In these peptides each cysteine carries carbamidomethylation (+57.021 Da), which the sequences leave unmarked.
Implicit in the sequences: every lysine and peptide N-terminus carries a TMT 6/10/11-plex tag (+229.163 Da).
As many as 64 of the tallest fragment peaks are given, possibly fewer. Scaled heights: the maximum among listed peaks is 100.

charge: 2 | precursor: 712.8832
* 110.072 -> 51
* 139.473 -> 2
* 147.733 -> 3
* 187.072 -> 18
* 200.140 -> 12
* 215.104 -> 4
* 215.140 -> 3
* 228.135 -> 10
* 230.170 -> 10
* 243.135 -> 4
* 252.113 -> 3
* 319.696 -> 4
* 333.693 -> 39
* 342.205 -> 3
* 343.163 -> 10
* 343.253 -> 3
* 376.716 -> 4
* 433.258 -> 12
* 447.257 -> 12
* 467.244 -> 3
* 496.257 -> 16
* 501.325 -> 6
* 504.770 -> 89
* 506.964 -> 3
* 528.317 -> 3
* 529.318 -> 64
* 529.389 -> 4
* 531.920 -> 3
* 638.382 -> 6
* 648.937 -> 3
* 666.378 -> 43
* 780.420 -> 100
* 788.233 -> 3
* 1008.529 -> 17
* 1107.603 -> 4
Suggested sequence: LGEHNIDVLEG
Match confidence: very high
Elemental formula: C59[13C]4H102N15[15N]O21
Monoisotopic mass: 1423.7510 Da
Precursor error: +0.6 ppm
Explained intensity: 85%
Bond coverage: 7 of 10
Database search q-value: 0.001
Source protein: Trypsin (P00761)
Species: Sus scrofa
Measured neutral mass: 1423.752 Da
Peptide ends: one end was not made by the enzyme
Residues the ladder does not order: G2-E3, L9-G11
Matched peaks: {"110.072": "imm. H", "187.072": "y2-H2O", "200.140": "internal NI-CO", "215.104": "internal DV", "215.140": "internal LE-CO", "228.135": "internal NI", "230.170": "tag ion", "243.135": "internal LE", "342.205": "internal VLE", "343.163": "internal NID", "343.253": "b1", "447.257": "b6++", "496.257": "b7-NH3++", "501.325": "a3", "504.770": "b7++", "529.318": "b3", "638.382": "a4", "666.378": "b4", "780.420": "b5", "1008.529": "b7", "1107.603": "b8"}

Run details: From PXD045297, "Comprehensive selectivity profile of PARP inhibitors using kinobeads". The sample derives from Homo sapiens. Sample details: material: lysate mix of HEK293, K-562, HepG2 cells and placenta; method: kinobeads pull-down, TMT labelled. Peptides were generated by digestion with trypsin.